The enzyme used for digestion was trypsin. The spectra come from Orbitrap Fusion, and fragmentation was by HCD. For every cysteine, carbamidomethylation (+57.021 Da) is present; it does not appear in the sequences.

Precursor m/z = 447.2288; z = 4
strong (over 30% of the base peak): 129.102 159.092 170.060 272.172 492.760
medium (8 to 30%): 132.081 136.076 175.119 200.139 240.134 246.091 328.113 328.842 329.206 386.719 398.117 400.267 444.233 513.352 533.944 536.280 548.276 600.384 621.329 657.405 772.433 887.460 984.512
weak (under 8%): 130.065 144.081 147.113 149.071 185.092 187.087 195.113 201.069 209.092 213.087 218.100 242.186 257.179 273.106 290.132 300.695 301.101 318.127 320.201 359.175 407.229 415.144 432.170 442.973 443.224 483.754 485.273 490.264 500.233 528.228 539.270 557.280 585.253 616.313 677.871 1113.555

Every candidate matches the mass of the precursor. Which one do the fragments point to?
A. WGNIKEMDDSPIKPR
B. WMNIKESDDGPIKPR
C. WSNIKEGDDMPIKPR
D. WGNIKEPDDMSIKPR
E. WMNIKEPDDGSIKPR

E
b and y ions that find a matching peak: 6 for A, 16 for B, 6 for C, 8 for D and 24 for E.

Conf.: secure, 99%
Explained peaks:
159.092: imm. W
175.119: y1
185.092: internal PD-CO
213.087: internal PD
242.186: internal IK
246.091: internal MN
257.179: y4^2+
272.172: y2
290.132: a2
300.695: y5^2+
318.127: b2
320.201: y6-H2O^2+
328.113: internal PDD
328.842: y9^3+
329.206: y6^2+
359.175: internal MNI
386.719: y7^2+
400.267: y3
415.144: b3-NH3
432.170: b3
442.973: prec-NH3^4+
443.224: prec-NH3^4+ isotope
444.233: y8^2+
483.754: y9-H2O^2+
485.273: internal NIKE
490.264: y13^3+
492.760: y9^2+
513.352: y4
528.228: b4-NH3
533.944: y14^3+
548.276: y10-H2O^2+
557.280: y10^2+
585.253: b10-NH3^2+
600.384: y5
621.329: y11^2+
657.405: y6
677.871: y12^2+
772.433: y7
887.460: y8
984.512: y9
1113.555: y10